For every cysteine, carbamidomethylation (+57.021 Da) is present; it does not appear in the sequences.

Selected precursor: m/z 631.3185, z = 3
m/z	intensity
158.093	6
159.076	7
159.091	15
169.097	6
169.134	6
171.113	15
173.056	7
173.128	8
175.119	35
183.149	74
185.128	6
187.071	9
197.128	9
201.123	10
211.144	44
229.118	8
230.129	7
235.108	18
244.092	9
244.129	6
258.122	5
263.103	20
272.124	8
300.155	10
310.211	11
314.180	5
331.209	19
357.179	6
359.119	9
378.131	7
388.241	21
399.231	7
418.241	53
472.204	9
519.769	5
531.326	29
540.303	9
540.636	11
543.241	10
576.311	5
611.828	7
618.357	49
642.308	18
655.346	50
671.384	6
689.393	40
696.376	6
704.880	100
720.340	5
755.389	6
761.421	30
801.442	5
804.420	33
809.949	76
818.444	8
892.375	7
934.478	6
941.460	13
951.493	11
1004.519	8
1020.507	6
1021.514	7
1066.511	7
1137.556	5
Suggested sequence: VALDQDLADFDASLSGVR - 0.99
PTMs: none | Calculated mass: 1890.9323 Da | Error: +0.7 ppm | Intensity explained: 37% | Cleavages seen: 12 of 17 | Protein match: Molybdopterin synthase sulfur carrier subunit (moaD, Q5LMD0) | Protein positions: 53-70 | Neutral mass: 1890.934 Da | Residues whose order the peaks leave open: V1-A2, L3-D6, G16-V17
Interpreted peaks: y1-17 at 158.093 | b2 at 171.113 | y1 at 175.119 | int SGV at 244.129 | int ALD at 300.155 | y3-17 at 314.180 | y3 at 331.209 | int LDQ at 357.179 | int DQD at 359.119 | int DFD at 378.131 | y4 at 418.241 | int LDQD at 472.204 | y5 at 531.326 | y6 at 618.357 | b6 at 642.308 | y7-18 at 671.384 | y7 at 689.393 | b7 at 755.389 | y8 at 804.420 | b9 at 941.460 | y9 at 951.493 | y10 at 1066.511 | y11 at 1137.556

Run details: Species in the dataset: Alteromonas macleodii and Ruegeria pomeroyi DSS-3. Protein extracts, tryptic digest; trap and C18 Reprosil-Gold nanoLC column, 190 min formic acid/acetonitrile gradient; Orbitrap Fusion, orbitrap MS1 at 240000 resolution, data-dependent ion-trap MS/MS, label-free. Experimental condition: strain: DSS-3; material: cells; medium: acetate. Proteins were cut into peptides with trypsin. Instrument: Orbitrap Fusion.